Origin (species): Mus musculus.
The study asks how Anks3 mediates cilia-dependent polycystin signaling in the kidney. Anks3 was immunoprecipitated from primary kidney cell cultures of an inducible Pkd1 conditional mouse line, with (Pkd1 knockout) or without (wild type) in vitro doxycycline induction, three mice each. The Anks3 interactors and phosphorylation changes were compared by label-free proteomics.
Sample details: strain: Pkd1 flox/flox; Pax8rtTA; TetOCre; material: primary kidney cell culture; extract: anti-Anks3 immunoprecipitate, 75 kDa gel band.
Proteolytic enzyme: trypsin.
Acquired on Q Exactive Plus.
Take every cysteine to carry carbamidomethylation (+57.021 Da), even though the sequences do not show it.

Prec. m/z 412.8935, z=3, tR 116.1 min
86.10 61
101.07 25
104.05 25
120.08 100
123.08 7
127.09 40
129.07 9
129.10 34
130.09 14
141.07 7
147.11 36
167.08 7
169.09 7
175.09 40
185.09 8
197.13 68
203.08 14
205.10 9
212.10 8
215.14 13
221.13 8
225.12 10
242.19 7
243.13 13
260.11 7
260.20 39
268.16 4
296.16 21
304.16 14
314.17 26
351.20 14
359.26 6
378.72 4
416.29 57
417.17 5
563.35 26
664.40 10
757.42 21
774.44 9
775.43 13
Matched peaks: 147.11 y1 +K, 260.20 y2 +L, 359.26 y3 +V, 416.29 y4 +G, 563.35 y5 +F, 664.40 y6 +T, 243.13 b2 +EL, 314.17 b3 +A, 129.10 y1-H2O, 130.09 y1-NH3, 242.19 y2-H2O, 774.44 y7-H2O, 775.43 y7-NH3, 225.12 b2-H2O, 296.16 b3-H2O, 215.14 a2, 175.09 AM-CO internal, 203.08 AM internal, 205.10 FG internal, 260.11 MQ internal, 304.16 FGV internal, 86.10 Imm-L/I, 101.07 Imm-Q, 104.05 Imm-M, 120.08 Imm-F
Proposed peptides:
  ELAMQTFGVLK (confident, 99%)
Chemical formula: C56H93N13O16S; Theoretical neutral mass: 1235.6584 Da; Matched intensity: 74%; Bonds covered: 8 of 10; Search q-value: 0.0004; From protein: ATP-dependent RNA helicase DDX18 (Ddx18, Q8K363); Residues: 252-262; Taxon: Mus musculus; Measured neutral mass: 1235.659 Da